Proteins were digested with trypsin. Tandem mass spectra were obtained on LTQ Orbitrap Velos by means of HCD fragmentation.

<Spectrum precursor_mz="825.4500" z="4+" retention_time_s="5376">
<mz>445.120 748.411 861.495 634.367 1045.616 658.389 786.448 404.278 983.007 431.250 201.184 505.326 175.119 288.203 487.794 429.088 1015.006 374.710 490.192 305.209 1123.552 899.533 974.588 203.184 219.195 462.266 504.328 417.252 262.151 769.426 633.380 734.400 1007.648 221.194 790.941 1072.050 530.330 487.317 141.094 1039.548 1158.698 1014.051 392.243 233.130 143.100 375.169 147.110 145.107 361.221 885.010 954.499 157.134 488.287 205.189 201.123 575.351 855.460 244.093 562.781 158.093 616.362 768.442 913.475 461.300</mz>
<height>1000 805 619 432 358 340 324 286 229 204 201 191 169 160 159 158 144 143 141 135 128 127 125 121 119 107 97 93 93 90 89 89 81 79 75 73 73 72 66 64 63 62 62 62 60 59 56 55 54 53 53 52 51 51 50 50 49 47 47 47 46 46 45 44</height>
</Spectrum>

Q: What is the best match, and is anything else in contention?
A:
  (itraq8)-VTEPYNDLVK(itraq8)EELNM(ox)IQGALELR, very strong, 99%

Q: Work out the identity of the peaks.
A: b3 634.367, y6 658.389, y7 786.448, b1 404.278, b2 505.326, y1 175.119, y2 288.203, internal PYND 490.192, whole tag 305.209, b7 1123.552, y8 899.533, y3 417.252, y7-17 769.426, y4 530.330, b2-18 487.317, internal PYN 375.169, y1-17 158.093, b3-18 616.362, y7-18 768.442

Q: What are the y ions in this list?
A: y1, y2, y3, y4, y6, y7 and y8.

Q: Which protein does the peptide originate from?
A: Metal transporter CNNM4 (Cnnm4, P0C588, Rattus norvegicus), residues 345 to 367.

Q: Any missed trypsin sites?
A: Yes, 1; the enzyme did not cut after K10.

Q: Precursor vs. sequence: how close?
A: The expected m/z is 825.4508, making the error -0.9 ppm.